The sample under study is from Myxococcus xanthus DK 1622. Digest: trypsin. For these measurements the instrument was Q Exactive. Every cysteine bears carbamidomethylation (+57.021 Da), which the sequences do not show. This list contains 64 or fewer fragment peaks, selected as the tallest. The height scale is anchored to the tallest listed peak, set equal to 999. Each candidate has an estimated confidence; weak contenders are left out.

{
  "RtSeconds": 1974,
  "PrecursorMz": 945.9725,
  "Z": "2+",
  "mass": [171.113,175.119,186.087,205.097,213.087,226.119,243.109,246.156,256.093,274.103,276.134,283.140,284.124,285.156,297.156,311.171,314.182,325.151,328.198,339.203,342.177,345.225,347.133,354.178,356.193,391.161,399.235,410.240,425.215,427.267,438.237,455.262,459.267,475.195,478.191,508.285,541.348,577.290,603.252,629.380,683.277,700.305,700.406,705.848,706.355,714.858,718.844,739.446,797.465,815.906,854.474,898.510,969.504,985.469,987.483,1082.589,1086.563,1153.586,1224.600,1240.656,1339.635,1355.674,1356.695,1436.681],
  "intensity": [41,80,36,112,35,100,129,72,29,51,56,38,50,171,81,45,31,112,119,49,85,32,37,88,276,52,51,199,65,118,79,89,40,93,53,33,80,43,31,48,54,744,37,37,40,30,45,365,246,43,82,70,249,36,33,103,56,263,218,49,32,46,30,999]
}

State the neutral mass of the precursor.
1889.930 Da, from (m/z − 1.00728) × 2.

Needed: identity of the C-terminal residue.
Arginine, i.e. R.

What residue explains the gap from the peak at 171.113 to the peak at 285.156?
The spacing of 114.043 matches asparagine (N), whose residue mass is 114.043.

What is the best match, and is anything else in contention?
LGNAVPDAPAGYQEVYAR, probability 0.98

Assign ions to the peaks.
m/z 171.11: b2+
m/z 175.12: y1+
m/z 226.12: int(PAG)
m/z 243.11: int(GNA)
m/z 246.16: y2+
m/z 284.12: int(PDA)
m/z 285.16: b3+
m/z 297.16: int(APAG)
m/z 328.20: a4+
m/z 342.18: int(GNAV)
m/z 356.19: b4+
m/z 427.27: a5+
m/z 438.24: b5-NH3+
m/z 455.26: b5+
m/z 478.19: int(GYQE)
m/z 508.29: y4+
m/z 577.29: y10++
m/z 718.84: y13++
m/z 985.47: y8+
m/z 1224.60: y11+
m/z 1339.64: y12+
m/z 1436.68: y13+